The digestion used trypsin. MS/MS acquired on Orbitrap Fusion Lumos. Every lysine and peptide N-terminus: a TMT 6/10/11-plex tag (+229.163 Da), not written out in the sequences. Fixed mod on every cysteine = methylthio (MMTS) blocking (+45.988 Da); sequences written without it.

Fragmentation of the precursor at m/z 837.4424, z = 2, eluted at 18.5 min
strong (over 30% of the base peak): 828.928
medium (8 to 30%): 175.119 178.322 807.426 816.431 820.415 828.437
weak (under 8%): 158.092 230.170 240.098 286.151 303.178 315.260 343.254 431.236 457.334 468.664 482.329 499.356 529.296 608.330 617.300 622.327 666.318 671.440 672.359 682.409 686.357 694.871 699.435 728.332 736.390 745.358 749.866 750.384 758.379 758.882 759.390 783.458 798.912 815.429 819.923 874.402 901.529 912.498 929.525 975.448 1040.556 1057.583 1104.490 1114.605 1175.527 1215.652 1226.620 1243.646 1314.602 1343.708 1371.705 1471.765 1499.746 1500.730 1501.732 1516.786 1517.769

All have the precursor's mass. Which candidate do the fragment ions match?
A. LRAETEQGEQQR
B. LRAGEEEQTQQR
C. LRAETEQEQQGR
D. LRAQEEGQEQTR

Choose A, LRAETEQGEQQR.

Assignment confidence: 0.99
Peak labels: 158.092 y1-NH3 | 175.119 y1 | 230.170 intact tag | 286.151 y2-NH3 | 303.178 y2 | 315.260 a1 | 343.254 b1 | 431.236 y3 | 482.329 b2-NH3 | 499.356 b2 | 529.296 b7 2+ | 617.300 y5 | 622.327 b9 2+ | 666.318 y11 2+ | 671.440 a4 | 682.409 b4-NH3 | 686.357 b10 2+ | 699.435 b4 | 728.332 y6-NH3 | 745.358 y6 | 750.384 b11 2+ | 783.458 b5-NH3 | 828.437 parent-H2O 2+ | 828.928 parent-NH3 2+ | 874.402 y7 | 901.529 a6 | 912.498 b6-NH3 | 929.525 b6 | 975.448 y8 | 1040.556 b7-NH3 | 1057.583 b7 | 1104.490 y9 | 1114.605 b8 | 1175.527 y10 | 1215.652 a9 | 1226.620 b9-NH3 | 1243.646 b9 | 1314.602 y11-NH3 | 1343.708 a10 | 1371.705 b10